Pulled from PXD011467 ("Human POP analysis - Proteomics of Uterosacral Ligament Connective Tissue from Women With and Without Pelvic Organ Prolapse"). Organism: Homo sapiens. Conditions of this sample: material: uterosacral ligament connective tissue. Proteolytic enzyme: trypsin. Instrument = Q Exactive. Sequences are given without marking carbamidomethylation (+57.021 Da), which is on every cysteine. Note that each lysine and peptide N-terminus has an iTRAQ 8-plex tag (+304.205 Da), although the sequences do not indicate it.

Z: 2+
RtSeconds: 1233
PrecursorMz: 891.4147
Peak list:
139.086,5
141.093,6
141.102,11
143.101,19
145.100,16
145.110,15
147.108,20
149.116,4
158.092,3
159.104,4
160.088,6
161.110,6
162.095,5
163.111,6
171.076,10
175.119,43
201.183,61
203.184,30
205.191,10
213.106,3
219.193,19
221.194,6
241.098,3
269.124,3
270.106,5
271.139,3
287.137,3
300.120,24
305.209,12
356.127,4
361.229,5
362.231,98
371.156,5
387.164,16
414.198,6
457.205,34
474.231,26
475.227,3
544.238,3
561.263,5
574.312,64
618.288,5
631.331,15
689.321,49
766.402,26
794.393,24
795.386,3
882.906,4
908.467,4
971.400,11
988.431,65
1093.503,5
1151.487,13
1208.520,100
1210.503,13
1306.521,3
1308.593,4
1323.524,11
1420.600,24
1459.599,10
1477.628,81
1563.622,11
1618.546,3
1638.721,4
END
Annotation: {"158.09": "y1-NH3", "171.08": "int(P[Oxidation]G)", "175.12": "y1", "270.11": "int(PDG)", "287.14": "y2-NH3", "300.12": "int(P[Oxidation]GE)", "362.23": "b1", "371.16": "int(P[Oxidation]GEA)", "457.21": "y4-NH3", "474.23": "y4", "544.24": "y5-NH3", "561.26": "y5", "574.31": "b3", "618.29": "y6", "631.33": "b4", "689.32": "y7", "766.40": "a5", "794.39": "b5", "882.91": "parent-NH3^2+", "971.40": "y10-NH3", "988.43": "y10", "1093.50": "b8", "1151.49": "y11", "1208.52": "y12", "1306.52": "y13-NH3", "1308.59": "b11", "1323.52": "y13", "1420.60": "y14"}
Putative peptide: GPDGYP[Oxidation]GEAGSP[Oxidation]GER, probability 0.70
Observed mass: 1780.815 Da